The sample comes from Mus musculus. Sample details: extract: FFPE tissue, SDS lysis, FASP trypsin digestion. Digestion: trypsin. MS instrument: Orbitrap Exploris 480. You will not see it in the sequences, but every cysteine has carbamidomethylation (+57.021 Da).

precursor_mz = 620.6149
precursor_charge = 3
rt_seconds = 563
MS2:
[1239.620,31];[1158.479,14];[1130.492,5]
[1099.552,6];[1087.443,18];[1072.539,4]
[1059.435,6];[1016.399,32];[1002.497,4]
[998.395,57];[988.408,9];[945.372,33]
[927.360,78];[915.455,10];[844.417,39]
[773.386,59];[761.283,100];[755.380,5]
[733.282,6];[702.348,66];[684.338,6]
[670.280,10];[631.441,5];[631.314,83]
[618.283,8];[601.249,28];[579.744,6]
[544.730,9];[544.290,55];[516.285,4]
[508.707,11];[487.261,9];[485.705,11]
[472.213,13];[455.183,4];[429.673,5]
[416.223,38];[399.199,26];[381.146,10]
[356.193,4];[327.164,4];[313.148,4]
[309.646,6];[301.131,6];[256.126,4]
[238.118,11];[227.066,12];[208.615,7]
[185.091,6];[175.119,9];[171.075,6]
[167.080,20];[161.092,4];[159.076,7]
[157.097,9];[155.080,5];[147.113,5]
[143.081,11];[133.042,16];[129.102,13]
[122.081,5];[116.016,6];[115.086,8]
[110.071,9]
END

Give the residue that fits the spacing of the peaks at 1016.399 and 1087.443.
Observed difference: 71.044. Matching residue: alanine (A). Residue mass: 71.037.

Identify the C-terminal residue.
R (arginine).

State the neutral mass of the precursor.
It is 1858.823 Da, since (m/z − 1.00728) × 3 gives that value.

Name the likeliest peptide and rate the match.
RAEDECPSAAAASGAPGSR
Est. probability: 0.99
Next best: -

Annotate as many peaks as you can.
y1 (175.12), y4 (416.22), y4(2+) (208.62), y5 (487.26), y7 (631.31), y8 (702.35), y9 (773.39), y10 (844.42), y11 (915.46), y12 (1002.50), y13 (1099.55), b4 (472.21), b5 (601.25), b5(2+) (301.13), b6 (761.28), b6(2+) (381.15), b7(2+) (429.67), b8 (945.37), b9 (1016.40), b9(2+) (508.71), b10 (1087.44), b11 (1158.48), b11(2+) (579.74), y4-17 (399.20), y8-18 (684.34), y9-18 (755.38), b4-17 (455.18), b8-18 (927.36), b9-18 (998.40), a9 (988.41), AA-28 internal (115.09), AA internal (143.08), PG internal (155.08), PS-28 internal (157.10), SA internal (159.08), PS-18 internal (167.08), PS internal (185.09), PSA-18 internal (238.12), PSA internal (256.13), SGAP internal (313.15), PSAA internal (327.16), Imm-C(cam) (133.04)

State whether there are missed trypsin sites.
The peptide has 1, after R1.

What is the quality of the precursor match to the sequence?
m/z (calc) = 620.6149; error = 0.0 ppm.